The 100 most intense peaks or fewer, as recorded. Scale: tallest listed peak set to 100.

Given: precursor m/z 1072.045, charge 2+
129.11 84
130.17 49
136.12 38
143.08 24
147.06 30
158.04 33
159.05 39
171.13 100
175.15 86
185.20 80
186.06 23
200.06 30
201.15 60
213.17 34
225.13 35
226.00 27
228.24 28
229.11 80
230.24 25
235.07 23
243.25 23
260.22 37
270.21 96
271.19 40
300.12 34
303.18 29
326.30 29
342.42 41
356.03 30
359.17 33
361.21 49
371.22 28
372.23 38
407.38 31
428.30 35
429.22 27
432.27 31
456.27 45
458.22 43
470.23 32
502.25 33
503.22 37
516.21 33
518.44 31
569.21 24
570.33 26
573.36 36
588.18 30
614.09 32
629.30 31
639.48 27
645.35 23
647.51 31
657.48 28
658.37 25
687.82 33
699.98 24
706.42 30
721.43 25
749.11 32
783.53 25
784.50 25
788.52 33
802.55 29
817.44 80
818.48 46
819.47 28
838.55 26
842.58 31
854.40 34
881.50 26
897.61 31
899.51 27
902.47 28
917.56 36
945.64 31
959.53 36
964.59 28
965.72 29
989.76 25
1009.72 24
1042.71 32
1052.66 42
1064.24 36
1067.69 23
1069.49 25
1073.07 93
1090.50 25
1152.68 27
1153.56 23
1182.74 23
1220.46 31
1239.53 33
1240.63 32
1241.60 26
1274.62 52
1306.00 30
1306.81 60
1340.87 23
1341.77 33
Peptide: VAVVTGEFTSTSFPFAAQAGR
Match probability: 90%
Modified residues: none; Molecular formula: C97H147N25O30; Explained intensity: 20%; Cleavages seen: 12 of 20; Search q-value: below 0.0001; Source protein: Aminotransferase class V (MSMEI_0952, I7FXD8); Residues: 95-115; Measured neutral mass: 2142.075 Da; Order not shown by the fragments: V1-A2, V4-T5, G6-F8, T11-S12, P14-F15, A17-Q18, A19-G20
Ions assigned:
- y1, 175.15
- y3, 303.18
- y5, 502.25
- y6, 573.36
- y8, 817.44
- y9, 964.59
- y11, 1152.68
- y12, 1239.53
- y13, 1340.87
- b2, 171.13
- b3, 270.21
- b5, 470.23
- a2, 143.08
- y8 iso1, 818.48
- y11 iso1, 1153.56
- y12 iso1, 1240.63

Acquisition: This sample is of Mycolicibacterium smegmatis origin. The sample: material: whole cells; medium: Middlebrook 7H9; time: mid-exponential phase (OD600 0.8); genotype: wild type. Protein cleavage by trypsin. Spectrometer: Orbitrap Fusion. MS2 resolution: low (0.5 m/z tolerance).